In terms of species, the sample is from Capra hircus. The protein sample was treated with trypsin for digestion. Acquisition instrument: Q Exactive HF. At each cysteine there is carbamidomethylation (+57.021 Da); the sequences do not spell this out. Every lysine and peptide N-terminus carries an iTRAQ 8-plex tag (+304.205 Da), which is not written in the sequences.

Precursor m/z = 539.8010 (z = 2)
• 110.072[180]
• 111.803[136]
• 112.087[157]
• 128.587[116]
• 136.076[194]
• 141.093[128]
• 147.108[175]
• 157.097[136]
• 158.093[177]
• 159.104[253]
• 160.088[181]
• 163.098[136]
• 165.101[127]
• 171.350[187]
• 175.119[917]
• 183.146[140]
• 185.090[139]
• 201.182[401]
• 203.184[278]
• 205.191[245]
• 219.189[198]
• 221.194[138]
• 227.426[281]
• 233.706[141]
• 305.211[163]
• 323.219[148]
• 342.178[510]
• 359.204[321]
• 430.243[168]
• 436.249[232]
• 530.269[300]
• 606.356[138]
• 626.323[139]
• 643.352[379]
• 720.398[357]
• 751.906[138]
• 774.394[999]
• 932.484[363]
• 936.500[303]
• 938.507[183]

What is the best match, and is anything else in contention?
1) MLGNPSR [0.95]

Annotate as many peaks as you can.
mz,ion
112.087,imm. R-NH3
158.093,y1-NH3
175.119,y1
305.211,tag ion
342.178,y3-NH3
359.204,y3
436.249,b1
530.269,y5
606.356,b3
626.323,y6-NH3
643.352,y6
720.398,b4